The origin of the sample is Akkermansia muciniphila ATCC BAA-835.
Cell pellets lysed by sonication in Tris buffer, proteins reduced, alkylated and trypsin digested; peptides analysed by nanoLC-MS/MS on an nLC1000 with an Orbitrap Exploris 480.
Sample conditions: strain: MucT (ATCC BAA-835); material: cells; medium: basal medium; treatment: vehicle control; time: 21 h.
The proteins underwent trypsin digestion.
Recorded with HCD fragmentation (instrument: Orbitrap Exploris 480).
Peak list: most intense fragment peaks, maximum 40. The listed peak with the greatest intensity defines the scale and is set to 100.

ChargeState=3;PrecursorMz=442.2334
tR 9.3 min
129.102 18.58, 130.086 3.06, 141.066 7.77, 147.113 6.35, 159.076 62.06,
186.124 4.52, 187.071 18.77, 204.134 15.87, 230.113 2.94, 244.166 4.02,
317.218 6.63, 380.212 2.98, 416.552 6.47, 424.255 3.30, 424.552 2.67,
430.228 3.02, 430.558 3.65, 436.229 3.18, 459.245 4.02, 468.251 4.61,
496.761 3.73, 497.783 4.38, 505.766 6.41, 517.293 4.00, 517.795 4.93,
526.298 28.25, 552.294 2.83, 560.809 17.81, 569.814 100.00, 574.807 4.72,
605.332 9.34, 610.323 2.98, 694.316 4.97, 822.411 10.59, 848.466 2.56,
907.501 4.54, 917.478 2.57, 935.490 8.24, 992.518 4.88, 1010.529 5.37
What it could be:
1) DASGYRTEKLGK 99%
Mods: none | Precursor error: +0.1 ppm | Matched intensity: 74% | Bond coverage: 7 of 11 | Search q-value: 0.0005 | Observed mass: 1323.678 Da | Order taken from the database: Y5-K9
Matched peaks:
mz,ion
569.814,y10++
159.076,a2
526.298,y9++
187.071,b2
129.102,y1-H2O
560.809,y10-H2O++
204.134,y2
605.332,y11++
317.218,y3
147.113,y1
517.795,y9-H2O++ 13C
186.124,y2-H2O
497.783,y8++
517.293,y9-H2O++
436.229,prec-H2O+++
130.086,y1-NH3
380.212,y10+++